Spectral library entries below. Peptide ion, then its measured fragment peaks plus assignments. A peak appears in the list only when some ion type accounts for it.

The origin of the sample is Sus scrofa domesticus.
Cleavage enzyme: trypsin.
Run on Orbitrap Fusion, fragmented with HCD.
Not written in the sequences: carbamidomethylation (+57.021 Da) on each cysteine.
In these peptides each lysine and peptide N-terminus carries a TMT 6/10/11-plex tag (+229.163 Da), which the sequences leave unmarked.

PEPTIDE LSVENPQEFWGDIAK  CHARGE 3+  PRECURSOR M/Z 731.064
101.07 [7] "immonium Q"
102.05 [7] "immonium E"
120.08 [39] "immonium F"
159.09 [38] "immonium W"
230.17 [60] "whole tag"
343.25 [10] "b1"
355.16 [18] "internal PQE"
359.13 [6] "internal WGD"
376.28 [99] "y1"
430.29 [13] "b2"
447.31 [66] "y2"
529.35 [17] "b3"
560.40 [38] "y3"
658.40 [40] "b4"
675.42 [15] "y4"
744.44 [9] "a5"
755.41 [8] "b5-NH3"
772.44 [100] "b5"
918.52 [17] "y6"
997.55 [7] "b7"
1065.59 [8] "y7"
1126.59 [11] "b8"
Probability correct: 99%

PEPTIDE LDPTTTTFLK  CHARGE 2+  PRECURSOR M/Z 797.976
120.08 [11] "immonium F"
230.17 [95] "whole tag"
315.26 [15] "a1"
343.25 [23] "b1"
376.28 [53] "y1"
458.28 [100] "b2"
489.36 [18] "y2"
636.43 [11] "y3"
656.38 [4] "b4"
737.48 [11] "y4"
757.43 [3] "b5"
788.97 [4] "prec-H2O++"
838.52 [8] "y5"
858.48 [3] "b6"
939.57 [7] "y6"
959.52 [4] "b7"
1040.63 [3] "y7"
1088.58 [3] "b8-H2O"
1106.60 [4] "b8"
1137.67 [38] "y8"
1219.68 [4] "b9"
1252.69 [7] "y9"
Probability correct: 99%

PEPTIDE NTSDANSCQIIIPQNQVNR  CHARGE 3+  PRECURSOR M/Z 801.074
101.07 [8] "immonium Q"
133.04 [6] "immonium C(cam)"
175.12 [39] "y1"
230.17 [59] "whole tag"
428.22 [17] "y7++"
532.29 [6] "b3"
630.33 [7] "y5"
647.32 [32] "b4"
718.36 [32] "b5"
758.39 [7] "y6"
832.40 [29] "b6"
838.42 [12] "y7-NH3"
855.44 [100] "y7"
901.42 [8] "b7-H2O"
919.43 [24] "b7"
968.52 [31] "y8"
1079.46 [10] "b8"
1081.61 [33] "y9"
1194.69 [6] "y10"
1207.52 [12] "b9"
Probability correct: 99%